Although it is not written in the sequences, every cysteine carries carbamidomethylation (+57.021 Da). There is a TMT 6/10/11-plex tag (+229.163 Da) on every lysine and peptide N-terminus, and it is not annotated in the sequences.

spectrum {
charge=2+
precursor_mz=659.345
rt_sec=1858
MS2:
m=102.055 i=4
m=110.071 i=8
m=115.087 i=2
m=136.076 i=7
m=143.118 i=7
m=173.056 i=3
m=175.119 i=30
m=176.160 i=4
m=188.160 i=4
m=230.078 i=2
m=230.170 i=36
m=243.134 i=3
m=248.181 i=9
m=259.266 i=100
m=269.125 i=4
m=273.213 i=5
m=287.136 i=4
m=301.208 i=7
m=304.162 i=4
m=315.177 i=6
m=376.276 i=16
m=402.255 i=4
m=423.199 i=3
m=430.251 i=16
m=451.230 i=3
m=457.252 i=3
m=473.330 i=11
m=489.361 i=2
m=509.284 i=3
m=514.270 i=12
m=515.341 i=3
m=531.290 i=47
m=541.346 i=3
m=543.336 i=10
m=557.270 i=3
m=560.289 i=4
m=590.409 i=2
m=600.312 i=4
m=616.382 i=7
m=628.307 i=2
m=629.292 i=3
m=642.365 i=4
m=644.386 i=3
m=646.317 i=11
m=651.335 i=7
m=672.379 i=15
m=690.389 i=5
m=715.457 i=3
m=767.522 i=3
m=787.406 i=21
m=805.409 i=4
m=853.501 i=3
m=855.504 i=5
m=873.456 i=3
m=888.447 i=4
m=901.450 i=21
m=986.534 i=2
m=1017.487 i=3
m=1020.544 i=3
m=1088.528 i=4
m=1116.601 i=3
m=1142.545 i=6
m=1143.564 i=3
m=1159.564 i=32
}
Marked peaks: 175.119: y1 +R, 304.162: y2 +E, 531.290: y4 +NL, 646.317: y5 +N(deam), 888.447: y7 +IE, 1017.487: y8 +E, 301.208: b1 +A, 430.251: b2 +E, 543.336: b3 +I, 672.379: b4 +E, 787.406: b5 +N(deam), 901.450: b6 +N, 287.136: y2-NH3, 628.307: y5-H2O, 629.292: y5-NH3, 273.213: a1, 402.255: a2, 515.341: a3, 644.386: a4, 873.456: a6, 102.055: immonium E, 230.170: tag ion
Proposed sequence: AEIEN(deam)NLER, secure
Explained intensity: 44%
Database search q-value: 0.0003
From protein: Protein translocase subunit SecA (secA, P28366)
Taxon: Bacillus subtilis

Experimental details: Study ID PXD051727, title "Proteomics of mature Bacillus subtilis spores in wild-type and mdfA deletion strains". Source species: Bacillus subtilis PY79. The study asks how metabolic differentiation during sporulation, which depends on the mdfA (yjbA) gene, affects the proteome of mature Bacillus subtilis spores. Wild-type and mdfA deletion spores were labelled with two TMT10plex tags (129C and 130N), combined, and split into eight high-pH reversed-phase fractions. Experimental condition: strain: PY79; material: mature spores; extract: high pH reversed-phase peptide fraction; fraction: 1. Proteolytic enzyme: trypsin. The data come from Orbitrap Fusion.